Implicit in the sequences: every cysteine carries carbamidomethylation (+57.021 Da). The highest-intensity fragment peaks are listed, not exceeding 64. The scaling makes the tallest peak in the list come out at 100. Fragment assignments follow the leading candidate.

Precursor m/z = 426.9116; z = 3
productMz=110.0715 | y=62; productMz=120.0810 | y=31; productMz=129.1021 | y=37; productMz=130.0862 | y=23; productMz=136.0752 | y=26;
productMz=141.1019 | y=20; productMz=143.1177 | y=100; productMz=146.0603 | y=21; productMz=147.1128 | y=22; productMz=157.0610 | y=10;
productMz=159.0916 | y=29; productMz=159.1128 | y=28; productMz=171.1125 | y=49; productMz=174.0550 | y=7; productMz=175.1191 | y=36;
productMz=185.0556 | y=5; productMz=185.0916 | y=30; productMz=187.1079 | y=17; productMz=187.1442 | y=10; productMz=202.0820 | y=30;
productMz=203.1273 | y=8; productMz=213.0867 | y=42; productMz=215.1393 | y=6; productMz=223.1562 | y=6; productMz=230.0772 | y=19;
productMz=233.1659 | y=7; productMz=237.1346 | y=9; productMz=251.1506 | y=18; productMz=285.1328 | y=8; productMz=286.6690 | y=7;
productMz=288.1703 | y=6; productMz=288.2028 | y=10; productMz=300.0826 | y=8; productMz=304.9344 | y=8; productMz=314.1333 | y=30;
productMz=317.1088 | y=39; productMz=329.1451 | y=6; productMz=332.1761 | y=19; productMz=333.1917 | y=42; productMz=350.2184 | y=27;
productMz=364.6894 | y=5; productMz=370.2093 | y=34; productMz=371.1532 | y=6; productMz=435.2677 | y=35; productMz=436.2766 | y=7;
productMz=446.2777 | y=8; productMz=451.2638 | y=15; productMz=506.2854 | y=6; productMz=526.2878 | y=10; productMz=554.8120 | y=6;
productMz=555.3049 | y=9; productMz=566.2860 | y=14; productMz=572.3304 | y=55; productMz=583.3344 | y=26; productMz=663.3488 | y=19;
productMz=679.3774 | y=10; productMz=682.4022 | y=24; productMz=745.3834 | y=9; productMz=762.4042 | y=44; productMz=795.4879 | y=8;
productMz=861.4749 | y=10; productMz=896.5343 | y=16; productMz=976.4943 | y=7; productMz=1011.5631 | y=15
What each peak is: 147.1128 -> y1 | 333.1917 -> y2 | 446.2777 -> y3 | 583.3344 -> y4 | 682.4022 -> y5 | 795.4879 -> y6 | 896.5343 -> y7 | 1011.5631 -> y8 | 506.2854 -> y8++ | 554.8120 -> y9++ | 370.2093 -> y9+++ | 171.1125 -> b2 | 129.1021 -> y1-H2O | 130.0862 -> y1-NH3 | 143.1177 -> a2 | 314.1333 -> int. PDT | 350.2184 -> int. IVH | 451.2638 -> int. TIVH | 526.2878 -> int. PDTIV | 663.3488 -> int. PDTIVH | 110.0715 -> imm H | 159.0916 -> imm W
Leading candidate: VAPDTIVHIWK
Reliability: very high, 99%
Molecular formula: C61H95N15O15; Error: -0.2 ppm; Explained intensity: 46%; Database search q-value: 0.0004; Taxon: Dreissena polymorpha; Neutral mass: 1277.713 Da; Order not fixed by the main ion series: V1-A2

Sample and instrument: Taxonomy: Dreissena polymorpha. Enzymatic digestion was performed using trypsin. Tandem mass spectra were obtained on Q Exactive HF.